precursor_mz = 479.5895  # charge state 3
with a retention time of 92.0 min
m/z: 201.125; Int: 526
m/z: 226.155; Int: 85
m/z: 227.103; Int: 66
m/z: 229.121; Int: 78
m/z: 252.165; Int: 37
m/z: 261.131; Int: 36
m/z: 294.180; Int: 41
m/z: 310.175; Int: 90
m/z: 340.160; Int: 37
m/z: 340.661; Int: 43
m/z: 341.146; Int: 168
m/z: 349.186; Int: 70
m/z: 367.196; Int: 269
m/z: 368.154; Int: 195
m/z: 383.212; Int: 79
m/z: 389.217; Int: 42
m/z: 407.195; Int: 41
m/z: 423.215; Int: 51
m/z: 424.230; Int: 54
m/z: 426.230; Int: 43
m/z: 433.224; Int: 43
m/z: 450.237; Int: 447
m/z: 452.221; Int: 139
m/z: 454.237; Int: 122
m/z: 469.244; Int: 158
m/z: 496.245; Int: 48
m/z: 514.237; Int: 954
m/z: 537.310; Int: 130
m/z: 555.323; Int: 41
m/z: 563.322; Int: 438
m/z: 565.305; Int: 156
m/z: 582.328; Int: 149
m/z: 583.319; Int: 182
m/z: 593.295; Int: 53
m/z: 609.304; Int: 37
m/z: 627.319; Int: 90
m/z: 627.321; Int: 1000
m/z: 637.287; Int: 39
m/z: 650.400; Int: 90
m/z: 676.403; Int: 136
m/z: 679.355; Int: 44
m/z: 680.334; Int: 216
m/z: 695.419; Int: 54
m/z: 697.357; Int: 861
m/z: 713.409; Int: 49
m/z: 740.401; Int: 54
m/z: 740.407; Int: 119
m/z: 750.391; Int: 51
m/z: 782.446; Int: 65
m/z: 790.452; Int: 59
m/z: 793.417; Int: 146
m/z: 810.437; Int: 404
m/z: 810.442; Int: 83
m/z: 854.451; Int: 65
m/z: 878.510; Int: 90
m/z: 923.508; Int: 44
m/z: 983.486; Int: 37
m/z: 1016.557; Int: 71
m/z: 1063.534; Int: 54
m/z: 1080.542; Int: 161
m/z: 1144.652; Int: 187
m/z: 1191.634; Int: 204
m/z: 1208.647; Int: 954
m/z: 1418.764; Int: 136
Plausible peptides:
1. DIKPENLLM[Oxidation]GYK - very strong, 99%
Modified residues: oxidation on M9 | Molecular formula: C64H105N15O20S | Theoretical neutral mass: 1435.7381 Da | Mass error: +6.0 ppm | Share of listed intensity explained: 66% | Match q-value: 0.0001
Assignments:
m/z: 201.125; Int: 526 a2
m/z: 226.155; Int: 85 int KP
m/z: 227.103; Int: 66 int PE
m/z: 229.121; Int: 78 b2
m/z: 252.165; Int: 37 n/a
m/z: 261.131; Int: 36 n/a
m/z: 294.180; Int: 41 n/a
m/z: 310.175; Int: 90 y2
m/z: 340.160; Int: 37 n/a
m/z: 340.661; Int: 43 b6-NH3^2+
m/z: 341.146; Int: 168 int PEN
m/z: 349.186; Int: 70 b6^2+
m/z: 367.196; Int: 269 y3
m/z: 368.154; Int: 195 n/a
m/z: 383.212; Int: 79 n/a
m/z: 389.217; Int: 42 n/a
m/z: 407.195; Int: 41 n/a
m/z: 423.215; Int: 51 n/a
m/z: 424.230; Int: 54 n/a
m/z: 426.230; Int: 43 n/a
m/z: 433.224; Int: 43 n/a
m/z: 450.237; Int: 447 y4-CH4SO
m/z: 452.221; Int: 139 n/a
m/z: 454.237; Int: 122 n/a
m/z: 469.244; Int: 158 int KPEN
m/z: 496.245; Int: 48 n/a
m/z: 514.237; Int: 954 y4
m/z: 537.310; Int: 130 n/a
m/z: 555.323; Int: 41 n/a
m/z: 563.322; Int: 438 y5-CH4SO
m/z: 565.305; Int: 156 b5-H2O
m/z: 582.328; Int: 149 n/a
m/z: 583.319; Int: 182 b5
m/z: 593.295; Int: 53 n/a
m/z: 609.304; Int: 37 n/a
m/z: 627.319; Int: 90 y5
m/z: 627.321; Int: 1000 n/a
m/z: 637.287; Int: 39 n/a
m/z: 650.400; Int: 90 n/a
m/z: 676.403; Int: 136 y6-CH4SO
m/z: 679.355; Int: 44 n/a
m/z: 680.334; Int: 216 b6-NH3
m/z: 695.419; Int: 54 n/a
m/z: 697.357; Int: 861 b6
m/z: 713.409; Int: 49 n/a
m/z: 740.401; Int: 54 y6
m/z: 740.407; Int: 119 n/a
m/z: 750.391; Int: 51 n/a
m/z: 782.446; Int: 65 a7
m/z: 790.452; Int: 59 y7-CH4SO
m/z: 793.417; Int: 146 b7-NH3
m/z: 810.437; Int: 404 b7
m/z: 810.442; Int: 83 n/a
m/z: 854.451; Int: 65 y7
m/z: 878.510; Int: 90 n/a
m/z: 923.508; Int: 44 b8
m/z: 983.486; Int: 37 y8
m/z: 1016.557; Int: 71 n/a
m/z: 1063.534; Int: 54 n/a
m/z: 1080.542; Int: 161 y9
m/z: 1144.652; Int: 187 n/a
m/z: 1191.634; Int: 204 n/a
m/z: 1208.647; Int: 954 y10
m/z: 1418.764; Int: 136 n/a

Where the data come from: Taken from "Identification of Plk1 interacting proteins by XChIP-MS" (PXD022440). The biological source of the sample is Xenopus laevis. The sample: material: chromatin immunoprecipitate from sperm nuclei replicated in egg extract; extract: formaldehyde cross-linked chromatin immunoprecipitation, in-gel tryptic digest. Digestion enzyme: trypsin. The mass spectrometer used for acquisition was TripleTOF 4600.